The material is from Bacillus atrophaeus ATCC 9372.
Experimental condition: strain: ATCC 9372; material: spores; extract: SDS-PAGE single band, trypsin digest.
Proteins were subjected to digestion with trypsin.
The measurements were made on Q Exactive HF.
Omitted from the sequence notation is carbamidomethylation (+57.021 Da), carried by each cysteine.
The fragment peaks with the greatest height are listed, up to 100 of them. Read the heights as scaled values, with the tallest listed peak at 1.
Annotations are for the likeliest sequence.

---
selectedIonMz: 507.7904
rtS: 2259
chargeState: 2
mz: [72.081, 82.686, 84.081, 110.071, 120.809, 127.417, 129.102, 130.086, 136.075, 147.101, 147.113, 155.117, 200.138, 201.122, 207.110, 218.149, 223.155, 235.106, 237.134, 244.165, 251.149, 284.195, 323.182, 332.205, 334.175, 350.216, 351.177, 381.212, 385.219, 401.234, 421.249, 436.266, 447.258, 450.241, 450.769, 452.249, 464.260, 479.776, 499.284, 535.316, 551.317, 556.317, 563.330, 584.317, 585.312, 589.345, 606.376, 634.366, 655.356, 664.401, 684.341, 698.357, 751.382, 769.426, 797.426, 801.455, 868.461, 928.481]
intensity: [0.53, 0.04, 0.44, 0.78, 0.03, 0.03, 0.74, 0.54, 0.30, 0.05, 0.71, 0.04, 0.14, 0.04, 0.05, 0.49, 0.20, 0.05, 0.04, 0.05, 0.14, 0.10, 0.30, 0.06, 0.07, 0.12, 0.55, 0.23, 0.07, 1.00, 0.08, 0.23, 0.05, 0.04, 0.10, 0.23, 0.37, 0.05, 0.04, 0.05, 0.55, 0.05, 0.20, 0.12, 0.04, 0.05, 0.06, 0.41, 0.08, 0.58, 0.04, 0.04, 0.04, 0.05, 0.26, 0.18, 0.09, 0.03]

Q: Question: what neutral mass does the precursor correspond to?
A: With 1.00728 as the proton mass, (m/z − 1.00728) × 2 = 1013.566 Da.

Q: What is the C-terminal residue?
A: Lysine [K].

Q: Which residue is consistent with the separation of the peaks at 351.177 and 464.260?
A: Taking the difference yields 113.083, in agreement with leucine or isoleucine (L/I), residue mass 113.084.

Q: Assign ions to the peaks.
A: y1 147.113, y2 218.149, y3 381.212, y4 452.249, y5 551.317, y6 664.401, y7 801.455, y7++ 401.234, y8++ 450.769, b4 351.177, b5 464.260, b6 563.330, b7 634.366, b8 797.426, b9 868.461, y1-H2O 129.102, y1-NH3 130.086, y2-H2O 200.138, y2-NH3 201.122, a4 323.182, a5 436.266, AY-CO internal 207.110, HI-CO internal 223.155, AY internal 235.106, VH internal 237.134, HI internal 251.149, IVA internal 284.195, VAY internal 334.175, VHI internal 350.216, IVAY internal 447.258, Imm-V 72.081, Imm-K-NH3 84.081, Imm-H 110.071, Imm-Y 136.075

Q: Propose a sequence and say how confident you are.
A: GGVHIVAYAK [99%]

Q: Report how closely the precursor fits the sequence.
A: m/z (calc) = 507.7902; error = +0.4 ppm.

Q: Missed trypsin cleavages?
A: No missed sites.

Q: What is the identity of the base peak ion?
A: The ion at m/z 401.234 is y7++, corresponding to the last 7 residues (HIVAYAK), charge 2+.

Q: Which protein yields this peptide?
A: Manganese (Mn) catalase (BATR1942_04810, A0ABM5LVJ7), residues 180 to 189.